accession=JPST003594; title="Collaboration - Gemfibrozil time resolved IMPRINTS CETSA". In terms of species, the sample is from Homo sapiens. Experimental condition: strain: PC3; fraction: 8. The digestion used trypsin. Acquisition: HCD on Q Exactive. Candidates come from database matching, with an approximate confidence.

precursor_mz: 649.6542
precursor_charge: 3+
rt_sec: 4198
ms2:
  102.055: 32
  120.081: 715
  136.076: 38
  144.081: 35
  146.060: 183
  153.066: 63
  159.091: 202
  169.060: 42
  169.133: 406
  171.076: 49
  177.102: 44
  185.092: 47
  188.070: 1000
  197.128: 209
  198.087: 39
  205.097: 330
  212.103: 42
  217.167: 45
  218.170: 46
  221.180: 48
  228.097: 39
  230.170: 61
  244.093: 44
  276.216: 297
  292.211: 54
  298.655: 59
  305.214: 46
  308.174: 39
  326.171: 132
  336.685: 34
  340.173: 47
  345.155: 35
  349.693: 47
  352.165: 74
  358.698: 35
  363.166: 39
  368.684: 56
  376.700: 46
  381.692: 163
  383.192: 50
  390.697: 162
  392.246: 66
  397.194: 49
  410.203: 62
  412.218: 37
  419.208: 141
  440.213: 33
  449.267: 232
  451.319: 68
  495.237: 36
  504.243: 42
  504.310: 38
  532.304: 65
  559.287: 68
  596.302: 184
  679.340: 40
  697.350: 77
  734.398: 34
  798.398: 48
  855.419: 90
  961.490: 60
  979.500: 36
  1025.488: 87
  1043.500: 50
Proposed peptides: {"[TMTpro]-SGM[Oxidation]TTGSTLPVEGGFW": 0.99}
Modifications: a TMTpro tag on the N-terminus and oxidation on M3; Elemental formula: C80[13C]7H132N18[15N]2O28S; Precursor error: -0.4 ppm; Share of listed intensity explained: 39%; Cleavages seen: 9 of 15; Cleavage: one end was not made by the enzyme; Residues whose order the peaks leave open: S7-T8, L9-G14
Ions assigned: 102.055 (imm E), 120.081 (imm F), 159.091 (imm W), 205.097 (y1), 244.093 (internal EGG), 305.214 (tag ion), 326.171 (internal PVE), 352.165 (y2), 383.192 (internal PVEG), 392.246 (b1), 440.213 (internal PVEGG), 449.267 (b2), 532.304 (b3-CH4SO), 596.302 (b3), 679.340 (b4-H2O), 697.350 (b4), 734.398 (b5-CH4SO), 798.398 (b5), 855.419 (b6), 979.500 (b8-CH4SO), 1025.488 (b8-H2O), 1043.500 (b8)